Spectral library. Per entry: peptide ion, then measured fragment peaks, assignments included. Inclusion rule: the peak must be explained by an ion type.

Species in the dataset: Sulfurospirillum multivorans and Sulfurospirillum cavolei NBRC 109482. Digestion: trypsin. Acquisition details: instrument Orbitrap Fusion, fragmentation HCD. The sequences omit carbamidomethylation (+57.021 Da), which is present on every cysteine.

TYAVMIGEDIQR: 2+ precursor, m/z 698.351
[961.477]=100 "y8"
[717.353]=97 "y6"
[336.155]=78 "b3"
[237.123]=74 "a2"
[830.437]=67 "y7"
[265.118]=63 "b2"
[1131.583]=48 "y10"
[1060.546]=35 "y9"
[416.262]=18 "y3"
[435.224]=18 "b4"
[407.229]=11 "a4"
[531.289]=11 "y4"
[660.332]=10 "y5"
[175.119]=9 "y1"
[548.254]=7 "b5-H2O"
[566.265]=6 "b5"
[136.076]=6 "imm. Y"
[143.118]=5 "int. AV-CO"
[417.213]=5 "b4-H2O"
[302.153]=4 "int. AVM"
[334.176]=4 "int. YAV"
[171.113]=4 "int. AV"
[235.108]=4 "int. YA"
[303.178]=4 "y2"
[318.145]=4 "b3-H2O"
[217.137]=3 "int. MI-CO"
[231.116]=3 "int. VM"
[286.151]=3 "y2-NH3"
[700.325]=3 "y6-NH3"
[538.270]=2 "a5"
[813.412]=2 "y7-NH3"
[245.132]=2 "int. MI"
[203.121]=2 "int. VM-CO"
[944.452]=2 "y8-NH3"
[415.183]=2 "int. IGED"
[943.467]=2 "y8-H2O"
[465.217]=1 "int. YAVM"
[514.262]=1 "y4-NH3"
[302.098]=1 "int. GED"
Assignment confidence: 99%

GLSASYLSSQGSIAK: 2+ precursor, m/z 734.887
[777.412]=100 "y8"
[890.496]=74 "y9"
[1140.591]=53 "y11"
[1053.559]=45 "y10"
[240.135]=34 "b3-H2O"
[690.380]=31 "y7"
[143.118]=30 "a2"
[171.113]=25 "b2"
[258.145]=21 "b3"
[475.288]=19 "y5"
[311.172]=19 "b4-H2O"
[218.150]=14 "y2"
[1298.661]=13 "y13"
[1211.629]=12 "y12"
[561.268]=12 "b6-H2O"
[603.347]=9 "y6"
[159.077]=9 "int. SA"
[136.076]=8 "imm. Y"
[246.109]=7 "int. SAS"
[398.204]=7 "b5-H2O"
[418.266]=7 "y4"
[147.113]=7 "y1"
[331.234]=7 "y3"
[416.215]=7 "b5"
[285.120]=6 "int. SSQ-H2O"
[223.108]=6 "int. SY-CO"
[329.182]=5 "b4"
[579.279]=5 "b6"
[388.219]=5 "a5"
[251.103]=5 "int. SY"
[674.353]=5 "b7-H2O"
[129.102]=5 "y1-H2O"
[228.098]=4 "int. SAS-H2O"
[131.082]=4 "int. SA-CO"
[1122.581]=4 "y11-H2O"
[759.401]=4 "y8-H2O"
[551.283]=4 "a6"
[201.124]=3 "y2-NH3"
[872.487]=3 "y9-H2O"
[303.130]=3 "int. SSQ"
[586.321]=3 "y6-NH3"
[364.187]=3 "int. SYL"
Assignment confidence: 99%